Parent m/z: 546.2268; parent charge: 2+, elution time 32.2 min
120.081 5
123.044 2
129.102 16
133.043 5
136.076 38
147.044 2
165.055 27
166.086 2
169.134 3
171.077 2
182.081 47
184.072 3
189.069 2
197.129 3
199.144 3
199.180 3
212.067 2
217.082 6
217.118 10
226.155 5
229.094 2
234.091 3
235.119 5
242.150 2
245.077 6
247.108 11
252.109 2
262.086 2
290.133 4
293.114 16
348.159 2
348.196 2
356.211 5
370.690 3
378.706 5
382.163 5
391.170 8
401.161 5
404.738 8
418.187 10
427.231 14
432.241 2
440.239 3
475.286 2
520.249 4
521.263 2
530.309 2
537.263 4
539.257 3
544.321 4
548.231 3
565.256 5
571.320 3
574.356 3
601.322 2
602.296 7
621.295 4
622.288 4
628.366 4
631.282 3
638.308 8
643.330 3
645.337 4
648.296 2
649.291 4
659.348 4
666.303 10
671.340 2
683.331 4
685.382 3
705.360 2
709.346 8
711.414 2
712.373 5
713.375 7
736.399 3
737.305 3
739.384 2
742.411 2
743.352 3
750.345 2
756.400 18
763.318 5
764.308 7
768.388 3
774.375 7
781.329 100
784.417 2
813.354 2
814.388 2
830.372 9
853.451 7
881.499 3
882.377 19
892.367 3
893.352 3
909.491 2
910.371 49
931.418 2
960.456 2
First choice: C[Carbamidomethyl]TRFTDEY
Confidence: confident, 99%
Modifications: carbamidomethylation on C1; Elemental formula: C46H66N12O17S; Explained intensity: 56%; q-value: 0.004; Measured neutral mass: 1090.439 Da; Cleavage: one end was not made by the enzyme; Residues the ladder does not order: none
Identified fragments: 781.329 = b6+; 910.371 = b7+; 182.081 = y1+; 136.076 = imm. Y; 882.377 = a7+; 293.114 = y2-H2O+; 418.187 = b3+; 666.303 = b5+; 830.372 = y6+; 391.170 = b6++; 638.308 = a5+; 764.308 = b6-NH3+; 245.077 = internal DE; 217.082 = internal TD; 763.318 = b6-H2O+; 133.043 = a1+; 120.081 = imm. F; 382.163 = b6-H2O++; 565.256 = b4+; 401.161 = b3-NH3+; 537.263 = a4+; 520.249 = internal RFTD; 234.091 = a2+; 892.367 = b7-H2O+; 893.352 = b7-NH3+; 548.231 = b4-NH3+; 648.296 = b5-H2O+; 262.086 = b2+; 931.418 = y7+

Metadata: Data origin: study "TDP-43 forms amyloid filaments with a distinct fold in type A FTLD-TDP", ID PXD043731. The analysed material came from Homo sapiens. Digestion was done with chymotrypsin. Mass spectrometer: Orbitrap Eclipse. Fragmentation method: HCD.